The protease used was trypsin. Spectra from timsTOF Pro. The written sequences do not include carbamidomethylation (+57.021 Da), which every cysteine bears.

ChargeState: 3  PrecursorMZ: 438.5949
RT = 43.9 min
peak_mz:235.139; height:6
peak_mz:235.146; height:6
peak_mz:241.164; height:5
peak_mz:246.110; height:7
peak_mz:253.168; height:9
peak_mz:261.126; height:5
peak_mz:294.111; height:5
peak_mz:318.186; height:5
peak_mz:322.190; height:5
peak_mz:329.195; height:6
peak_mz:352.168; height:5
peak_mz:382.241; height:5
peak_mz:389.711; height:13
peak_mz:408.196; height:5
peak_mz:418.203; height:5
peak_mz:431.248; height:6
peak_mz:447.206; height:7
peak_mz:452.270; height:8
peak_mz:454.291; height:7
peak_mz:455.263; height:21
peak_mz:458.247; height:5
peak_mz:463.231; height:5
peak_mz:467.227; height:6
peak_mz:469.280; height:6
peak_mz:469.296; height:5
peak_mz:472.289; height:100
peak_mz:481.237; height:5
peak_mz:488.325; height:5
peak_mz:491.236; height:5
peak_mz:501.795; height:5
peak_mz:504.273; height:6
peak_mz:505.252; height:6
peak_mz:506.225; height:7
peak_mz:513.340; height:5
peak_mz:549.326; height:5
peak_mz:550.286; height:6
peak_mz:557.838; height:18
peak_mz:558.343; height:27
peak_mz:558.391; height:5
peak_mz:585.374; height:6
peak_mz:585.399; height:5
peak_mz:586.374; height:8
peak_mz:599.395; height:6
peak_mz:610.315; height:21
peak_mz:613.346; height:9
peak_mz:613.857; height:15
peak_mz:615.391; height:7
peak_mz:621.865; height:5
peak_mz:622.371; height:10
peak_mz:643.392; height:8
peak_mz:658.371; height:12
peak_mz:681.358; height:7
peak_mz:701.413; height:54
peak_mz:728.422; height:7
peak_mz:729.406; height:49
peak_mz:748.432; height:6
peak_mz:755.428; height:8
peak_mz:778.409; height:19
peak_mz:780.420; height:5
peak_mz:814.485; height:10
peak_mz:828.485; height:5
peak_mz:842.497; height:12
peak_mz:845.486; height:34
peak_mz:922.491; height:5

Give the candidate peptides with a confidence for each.
AQIRPYLPSLR [secure, 99%]

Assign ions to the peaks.
b4++: 235.146
internal PY: 261.126
b4-NH3+: 452.270
y4-NH3+: 455.263
b4+: 469.296
y4+: 472.289
y9-NH3++: 549.326
y9++: 557.838
y5+: 585.374
y10-NH3++: 613.346
y10++: 621.865
a6+: 701.413
b6+: 729.406
y6+: 748.432
b7+: 842.497
y7+: 845.486